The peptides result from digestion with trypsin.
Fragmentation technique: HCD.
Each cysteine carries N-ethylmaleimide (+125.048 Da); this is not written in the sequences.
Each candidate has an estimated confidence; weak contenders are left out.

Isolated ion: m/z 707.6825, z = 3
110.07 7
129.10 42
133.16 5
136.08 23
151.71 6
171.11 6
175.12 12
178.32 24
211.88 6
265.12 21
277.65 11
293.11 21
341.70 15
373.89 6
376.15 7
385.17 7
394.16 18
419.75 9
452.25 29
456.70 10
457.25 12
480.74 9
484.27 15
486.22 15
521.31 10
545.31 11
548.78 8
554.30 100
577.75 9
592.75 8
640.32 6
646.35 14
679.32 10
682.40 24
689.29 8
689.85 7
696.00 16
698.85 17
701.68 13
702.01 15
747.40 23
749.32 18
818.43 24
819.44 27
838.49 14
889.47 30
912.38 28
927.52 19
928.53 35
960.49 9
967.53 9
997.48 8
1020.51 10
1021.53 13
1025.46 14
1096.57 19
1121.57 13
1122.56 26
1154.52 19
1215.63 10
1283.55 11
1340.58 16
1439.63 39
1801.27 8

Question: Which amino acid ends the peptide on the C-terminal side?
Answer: Arginine, written R.

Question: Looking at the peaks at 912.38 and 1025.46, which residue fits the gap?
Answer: The interval measures 113.08 and matches leucine or isoleucine (L/I), residue mass 113.08.

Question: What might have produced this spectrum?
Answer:
  GRGYEGEYLEEGVKPPNAR (confidence 99%)

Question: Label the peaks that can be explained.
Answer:
175.12	y1
457.25	y4
554.30	y5
277.65	y5 2+
682.40	y6
341.70	y6 2+
838.49	y8
419.75	y8 2+
967.53	y9
484.27	y9 2+
1096.57	y10
548.78	y10 2+
749.32	b7
912.38	b8
456.70	b8 2+
1025.46	b9
1154.52	b10
577.75	b10 2+
1283.55	b11
1340.58	b12
1439.63	b13
997.48	a9
701.68	prec-H2O 3+
702.01	prec-NH3 3+
265.12	internal YE-CO
293.11	internal YE
136.08	imm. Y

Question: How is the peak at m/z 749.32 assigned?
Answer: At m/z 749.32 the ion is b7, which denotes the first 7 residues (GRGYEGE), charge 1+.